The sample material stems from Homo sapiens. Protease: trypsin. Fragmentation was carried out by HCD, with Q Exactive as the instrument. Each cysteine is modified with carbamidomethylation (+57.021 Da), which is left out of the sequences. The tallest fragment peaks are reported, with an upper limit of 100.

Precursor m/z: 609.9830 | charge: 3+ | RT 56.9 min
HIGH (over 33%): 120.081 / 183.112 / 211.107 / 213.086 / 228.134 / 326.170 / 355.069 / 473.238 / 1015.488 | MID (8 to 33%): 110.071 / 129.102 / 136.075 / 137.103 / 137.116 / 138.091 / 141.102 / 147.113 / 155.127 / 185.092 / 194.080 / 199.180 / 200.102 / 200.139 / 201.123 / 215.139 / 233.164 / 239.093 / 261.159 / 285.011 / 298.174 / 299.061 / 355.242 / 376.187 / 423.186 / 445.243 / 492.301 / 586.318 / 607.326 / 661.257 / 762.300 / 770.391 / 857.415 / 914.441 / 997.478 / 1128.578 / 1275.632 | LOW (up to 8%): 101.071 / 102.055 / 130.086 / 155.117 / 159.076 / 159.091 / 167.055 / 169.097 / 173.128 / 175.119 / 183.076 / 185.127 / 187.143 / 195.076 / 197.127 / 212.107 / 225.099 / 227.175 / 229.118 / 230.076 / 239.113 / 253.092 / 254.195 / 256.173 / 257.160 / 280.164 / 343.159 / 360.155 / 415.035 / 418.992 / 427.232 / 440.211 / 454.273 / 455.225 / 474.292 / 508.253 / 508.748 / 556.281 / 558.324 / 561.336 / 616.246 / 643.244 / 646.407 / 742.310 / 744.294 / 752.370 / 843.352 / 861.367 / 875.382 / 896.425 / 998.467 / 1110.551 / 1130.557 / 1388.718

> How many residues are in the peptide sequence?
The peptide is 16 residues long.

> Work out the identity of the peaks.
immonium H 110.071; immonium F 120.081; immonium Y 136.075; y1-18 137.116; y1 155.127; a2 200.139; b2-17 211.107; b2 228.134; y2 254.195; int(PDL) 326.170; y3 355.242; int(DLF) 376.187; b4-17 423.186; b4 440.211; int(PDLF) 473.238; y4-18 474.292; y4 492.301; y9^2 508.253; y10-17^2 556.281; int(PDLFI) 586.318; y5 607.326; y13^2 752.370; y6 770.391; y7 857.415; y8-18 896.425; y8 914.441; y9-18 997.478; y9-17 998.467; y9 1015.488; y10-18 1110.551; y10 1128.578; y11 1275.632; y12 1388.718

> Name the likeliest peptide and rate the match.
LNPDLFITGSYDHTVK[Label:13C(6)15N(2)]
ID confidence: 0.99
Lower-ranked matches: none in contention

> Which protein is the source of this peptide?
U3 small nucleolar RNA-associated protein 15 homolog (UTP15, Q8TED0), residues 175 to 190.